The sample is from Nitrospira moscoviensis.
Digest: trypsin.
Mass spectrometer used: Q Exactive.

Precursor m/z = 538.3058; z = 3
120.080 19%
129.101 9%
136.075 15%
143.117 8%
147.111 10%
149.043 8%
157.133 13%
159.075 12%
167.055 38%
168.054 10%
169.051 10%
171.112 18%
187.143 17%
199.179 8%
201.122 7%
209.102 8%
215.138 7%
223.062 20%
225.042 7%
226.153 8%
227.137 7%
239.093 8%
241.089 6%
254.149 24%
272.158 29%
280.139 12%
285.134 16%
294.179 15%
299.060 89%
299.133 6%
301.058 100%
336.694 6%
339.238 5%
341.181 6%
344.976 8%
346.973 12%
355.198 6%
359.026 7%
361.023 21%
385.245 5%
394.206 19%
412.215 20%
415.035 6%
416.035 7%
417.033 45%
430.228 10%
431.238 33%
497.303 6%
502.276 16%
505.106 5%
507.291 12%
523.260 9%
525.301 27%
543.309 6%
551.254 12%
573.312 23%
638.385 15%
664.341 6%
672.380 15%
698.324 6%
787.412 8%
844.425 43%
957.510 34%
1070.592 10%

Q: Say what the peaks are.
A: Imm-F at 120.08 | y1-H2O at 129.10 | a2 at 143.12 | y1 at 147.11 | b2 at 171.11 | b3-H2O at 254.15 | b3 at 272.16 | int. AAH at 280.14 | y2 at 294.18 | y6++ at 336.69 | b4 at 385.25 | y7++ at 394.21 | y3 at 431.24 | y4 at 502.28 | b6-H2O at 525.30 | b6 at 543.31 | y5 at 573.31 | b7-H2O at 638.39 | y6 at 672.38 | y7 at 787.41 | y8 at 844.43 | y9 at 957.51 | y10 at 1070.59

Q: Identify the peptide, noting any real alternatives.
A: IGTLSAILGDVAAHFK
Conf.: 99%
Alternative assignments: none

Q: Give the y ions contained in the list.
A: y1, y2, y3, y4, y5, y6, y7, y8, y9 and y10.

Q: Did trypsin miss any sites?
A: No missed cleavages.